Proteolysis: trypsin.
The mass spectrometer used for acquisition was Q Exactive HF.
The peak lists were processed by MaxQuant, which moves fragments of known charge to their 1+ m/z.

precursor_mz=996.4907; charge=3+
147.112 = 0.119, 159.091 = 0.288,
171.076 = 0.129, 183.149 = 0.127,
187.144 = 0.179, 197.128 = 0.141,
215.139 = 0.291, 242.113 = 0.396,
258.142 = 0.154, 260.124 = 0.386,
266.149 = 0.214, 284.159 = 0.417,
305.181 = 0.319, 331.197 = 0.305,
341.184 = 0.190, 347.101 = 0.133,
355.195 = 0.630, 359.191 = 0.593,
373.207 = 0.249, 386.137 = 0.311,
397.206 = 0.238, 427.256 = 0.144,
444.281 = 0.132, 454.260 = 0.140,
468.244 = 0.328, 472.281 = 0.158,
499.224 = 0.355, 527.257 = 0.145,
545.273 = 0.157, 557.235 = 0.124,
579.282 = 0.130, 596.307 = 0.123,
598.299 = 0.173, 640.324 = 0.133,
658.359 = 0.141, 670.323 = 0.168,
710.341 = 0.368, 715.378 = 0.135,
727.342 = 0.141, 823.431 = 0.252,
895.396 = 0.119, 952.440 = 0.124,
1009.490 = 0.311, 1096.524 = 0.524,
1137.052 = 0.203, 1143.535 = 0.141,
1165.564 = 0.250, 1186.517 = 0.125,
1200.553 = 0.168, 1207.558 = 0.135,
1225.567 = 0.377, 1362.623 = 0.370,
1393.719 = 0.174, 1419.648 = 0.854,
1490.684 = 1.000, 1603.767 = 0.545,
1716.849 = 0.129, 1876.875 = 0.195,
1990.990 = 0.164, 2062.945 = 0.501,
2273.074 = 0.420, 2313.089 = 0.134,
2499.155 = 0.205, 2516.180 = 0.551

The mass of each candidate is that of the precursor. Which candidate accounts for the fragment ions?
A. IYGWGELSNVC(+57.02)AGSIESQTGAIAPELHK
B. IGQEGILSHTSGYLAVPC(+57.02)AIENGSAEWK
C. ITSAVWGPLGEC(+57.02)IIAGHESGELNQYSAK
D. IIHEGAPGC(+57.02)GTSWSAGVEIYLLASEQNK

C - ITSAVWGPLGEC(+57.02)IIAGHESGELNQYSAK.

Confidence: 99%
Interpreted peaks:
- y1, 147.112
- imm(W), 159.091
- a2, 187.144
- b2-H2O, 197.128
- b2, 215.139
- int(TSA-H2O), 242.113
- int(SAV), 258.142
- int(TSA), 260.124
- b3-H2O, 284.159
- y3, 305.181
- int(GEC(+57.02)), 347.101
- b4-H2O, 355.195
- int(TSAV), 359.191
- b4, 373.207
- int(PLGE), 397.206
- b5-H2O, 454.260
- y4, 468.244
- int(PLGEC(+57.02)), 557.235
- y5, 596.307
- b6, 658.359
- int(PLGEC(+57.02)I), 670.323
- y6, 710.341
- b7, 715.378
- y7, 823.431
- y9, 1009.490
- y10, 1096.524
- y21 2+, 1137.052
- y22 2+, 1165.564
- y11-H2O, 1207.558
- y11, 1225.567
- y12, 1362.623
- y13, 1419.648
- y14, 1490.684
- y15, 1603.767
- y16, 1716.849
- y17, 1876.875
- y19, 2062.945
- y21, 2273.074
- y22-NH3, 2313.089
- y23-NH3, 2499.155
- y23, 2516.180